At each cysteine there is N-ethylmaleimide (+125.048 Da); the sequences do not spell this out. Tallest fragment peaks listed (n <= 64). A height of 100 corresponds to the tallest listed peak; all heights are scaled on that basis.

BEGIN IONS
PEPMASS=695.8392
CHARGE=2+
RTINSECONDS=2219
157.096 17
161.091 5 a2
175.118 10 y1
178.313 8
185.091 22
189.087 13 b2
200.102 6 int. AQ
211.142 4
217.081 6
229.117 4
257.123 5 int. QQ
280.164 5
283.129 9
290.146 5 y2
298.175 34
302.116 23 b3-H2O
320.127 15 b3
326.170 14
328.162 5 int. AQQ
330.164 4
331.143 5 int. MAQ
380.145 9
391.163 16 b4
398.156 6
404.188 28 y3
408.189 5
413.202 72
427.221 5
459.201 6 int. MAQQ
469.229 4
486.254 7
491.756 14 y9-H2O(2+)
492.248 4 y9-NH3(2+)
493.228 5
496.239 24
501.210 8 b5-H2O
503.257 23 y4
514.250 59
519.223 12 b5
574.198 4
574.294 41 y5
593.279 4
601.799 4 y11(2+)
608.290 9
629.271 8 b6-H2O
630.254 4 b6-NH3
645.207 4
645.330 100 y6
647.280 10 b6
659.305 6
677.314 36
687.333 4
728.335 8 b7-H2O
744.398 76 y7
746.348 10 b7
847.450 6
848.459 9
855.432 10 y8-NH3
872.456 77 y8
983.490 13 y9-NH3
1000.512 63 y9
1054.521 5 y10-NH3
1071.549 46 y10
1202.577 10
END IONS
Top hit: TSMAQQVAAVNDR
Confidence in the match: firm
Alternative assignments: none in contention
PTMs: none | Mass error: -2.3 ppm | Explained intensity: 62% | Measured neutral mass: 1389.664 Da | Stretches of unproven order: T1-S2

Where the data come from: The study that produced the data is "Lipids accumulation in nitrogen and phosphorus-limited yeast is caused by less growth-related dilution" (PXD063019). Organisms in this study: Yarrowia lipolytica and Rhodotorula toruloides. Sample conditions: strain: IFO0880; material: cells; method: label-free data-dependent acquisition, Orbitrap Fusion Lumos. Digestion protease: trypsin. Fragmentation | HCD.